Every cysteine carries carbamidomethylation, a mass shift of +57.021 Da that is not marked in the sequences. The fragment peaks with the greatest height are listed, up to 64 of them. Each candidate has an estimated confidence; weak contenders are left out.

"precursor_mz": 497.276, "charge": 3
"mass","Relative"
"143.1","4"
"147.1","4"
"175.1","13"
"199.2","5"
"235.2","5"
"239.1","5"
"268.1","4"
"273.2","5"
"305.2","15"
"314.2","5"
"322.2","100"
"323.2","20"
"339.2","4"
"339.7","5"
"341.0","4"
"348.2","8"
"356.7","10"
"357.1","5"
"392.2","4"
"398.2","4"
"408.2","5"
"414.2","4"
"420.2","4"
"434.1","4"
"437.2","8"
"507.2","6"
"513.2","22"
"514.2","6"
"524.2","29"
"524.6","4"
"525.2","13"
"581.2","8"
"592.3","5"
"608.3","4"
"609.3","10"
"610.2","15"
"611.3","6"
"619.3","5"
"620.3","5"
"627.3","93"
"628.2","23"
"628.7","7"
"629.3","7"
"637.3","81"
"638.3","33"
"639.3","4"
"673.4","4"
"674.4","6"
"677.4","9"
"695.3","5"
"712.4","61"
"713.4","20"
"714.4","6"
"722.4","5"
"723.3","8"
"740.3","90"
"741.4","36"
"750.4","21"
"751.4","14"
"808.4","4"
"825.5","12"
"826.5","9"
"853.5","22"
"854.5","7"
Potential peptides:
- QRLDNLIISDFR (99%)
Chemical formula: C65H108N20O20 | Share of listed intensity explained: 69% | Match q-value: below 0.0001 | Source protein: Dynamin N-terminal domain-containing protein (Tery_4018, Q10XI8) | Position in protein: 307-318 | Organism: Trichodesmium erythraeum | Neutral mass: 1488.806 Da
Assignments: 175.1: y1 | 268.1: b2-NH3 | 305.2: y2-NH3 | 314.2: b5²⁺ | 322.2: y2 | 398.2: b3 | 437.2: y3 | 507.2: y4-NH3 | 513.2: b4 | 514.2: b4 13C | 524.2: y4 | 609.3: b5-H2O | 610.2: b5-NH3 | 611.3: b5-NH3 13C | 619.3: y5-H2O | 620.3: y5-NH3 | 627.3: b5 | 628.2: b5 13C | 637.3: y5 | 638.3: y5 13C | 722.4: b6-H2O | 723.3: b6-NH3 | 740.3: b6 | 741.4: b6 13C | 750.4: y6 | 853.5: b7 | 854.5: b7 13C

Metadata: The origin of the sample is Trichodesmium erythraeum IMS101. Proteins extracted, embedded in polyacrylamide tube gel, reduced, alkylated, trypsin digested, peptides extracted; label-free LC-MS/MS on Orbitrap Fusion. Recorded for this sample: strain: IMS101. The sample was digested using trypsin. The mass spectrometer was Orbitrap Fusion. Fragment masses are of low resolution, good to about 0.5 m/z.